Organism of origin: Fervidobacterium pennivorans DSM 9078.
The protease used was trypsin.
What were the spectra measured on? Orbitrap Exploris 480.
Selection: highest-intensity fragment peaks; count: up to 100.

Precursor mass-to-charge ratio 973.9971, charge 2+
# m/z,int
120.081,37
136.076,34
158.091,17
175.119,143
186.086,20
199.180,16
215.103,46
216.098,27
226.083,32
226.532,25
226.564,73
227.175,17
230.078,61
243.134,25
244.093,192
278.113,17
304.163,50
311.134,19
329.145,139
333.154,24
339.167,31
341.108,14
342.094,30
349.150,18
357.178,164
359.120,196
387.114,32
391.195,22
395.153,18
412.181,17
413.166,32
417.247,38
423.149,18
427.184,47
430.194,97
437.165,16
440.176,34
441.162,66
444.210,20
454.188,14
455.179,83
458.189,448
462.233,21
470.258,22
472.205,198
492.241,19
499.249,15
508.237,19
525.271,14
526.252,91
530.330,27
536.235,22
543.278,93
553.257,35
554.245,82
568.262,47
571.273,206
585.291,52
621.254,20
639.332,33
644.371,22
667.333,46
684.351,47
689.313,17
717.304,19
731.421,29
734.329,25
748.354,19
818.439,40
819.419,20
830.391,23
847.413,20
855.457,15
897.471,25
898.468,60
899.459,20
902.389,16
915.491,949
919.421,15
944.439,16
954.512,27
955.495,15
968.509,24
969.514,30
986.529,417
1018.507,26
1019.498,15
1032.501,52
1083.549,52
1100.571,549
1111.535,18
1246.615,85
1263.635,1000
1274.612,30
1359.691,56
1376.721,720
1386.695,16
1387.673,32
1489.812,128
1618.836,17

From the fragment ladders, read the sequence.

A neutral mass of 1945.980 Da follows from the precursor at m/z 973.9971 with charge 2+.

In the y series, reading runs from the C-terminus and begins at water plus a proton (19.018):
y1 175.119: +156.101 = R
y2 304.163: +129.044 = E
y3 417.247: +113.084 = L/I
y4 530.330: +113.083 = L/I
y5 644.371: +114.041 = N
y7 818.439: +174.068 = possibly S + S
y8 915.491: +97.052 = P
y9 986.529: +71.038 = A
y10 1100.571: +114.042 = N
y11 1263.635: +163.064 = Y
y12 1376.721: +113.086 = L/I
y13 1489.812: +113.091 = L/I
y14 1618.836: +129.024 = E
The whole peptide (MH+) lies 328.15 above the last y ion, matching a gap that this step does not resolve

b ions, from the N-terminus, starting at a proton (1.007):
b2 215.103: +214.096 = perhaps D + V (order unknown)
b3 329.145: +114.042 = N
b4 458.189: +129.044 = E
b5 571.273: +113.084 = L/I
b6 684.351: +113.078 = L/I
b7 847.413: +163.062 = Y
b9 1032.501: +185.088 = perhaps A + N, or G + Q (order unknown)

So far the sequence reads [gap 214.096]NELLYNAP[gap 174.068]NLLER, with masses in place of the unread parts. Any L could be I.

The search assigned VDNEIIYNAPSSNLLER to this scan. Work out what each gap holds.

VD accounts for the 214.096 gap (calc. 214.095).
SS accounts for the 174.068 gap (calc. 174.064).
The whole peptide comes to 1945.975 Da, against 1945.980 measured.

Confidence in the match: very strong, 99%
Interpreted peaks: 1263.635 (y11) | 915.491 (y8) | 1376.721 (y12) | 1100.571 (y10) | 458.189 (b4) | 986.529 (y9) | 571.273 (b5) | 472.205 (internal-DNEI) | 359.120 (internal-DNE) | 244.093 (internal-NE) | 357.178 (internal-NEI) | 175.119 (y1) | 329.145 (b3) | 1489.812 (y13) | 430.194 (a4) | 543.278 (a5) | 1246.615 (y11-NH3) | 554.245 (b5-NH3) | 441.162 (b4-NH3) | 230.078 (internal-DN) | 898.468 (y8-NH3) | 1359.691 (y12-NH3) | 1083.549 (y10-NH3) | 1032.501 (b9) | 304.163 (y2) | 684.351 (b6) | 667.333 (b6-NH3) | 215.103 (b2) | 818.439 (y7) | 417.247 (y3) | 553.257 (b5-H2O) | 136.076 (imm Y) | 440.176 (b4-H2O) | 226.083 (internal-NE-H2O) | 339.167 (internal-NEI-H2O) | 216.098 (internal-NE-CO) | 530.330 (y4) | 243.134 (internal-EI) | 968.509 (y9-H2O) | 830.391 (b7-NH3) | 644.371 (y5) | 462.233 (internal-IYNA) | 186.086 (internal-NA) | 847.413 (b7) | 311.134 (b3-H2O) | 1111.535 (b10-H2O) | 349.150 (internal-YNA) | 227.175 (internal-II) | 158.091 (y1-NH3) | 1618.836 (y14) | 278.113 (internal-YN) | 944.439 (b8-NH3) | 199.180 (internal-II-CO) | 499.249 (internal-PSSNL) | 341.108 (internal-DNE-H2O)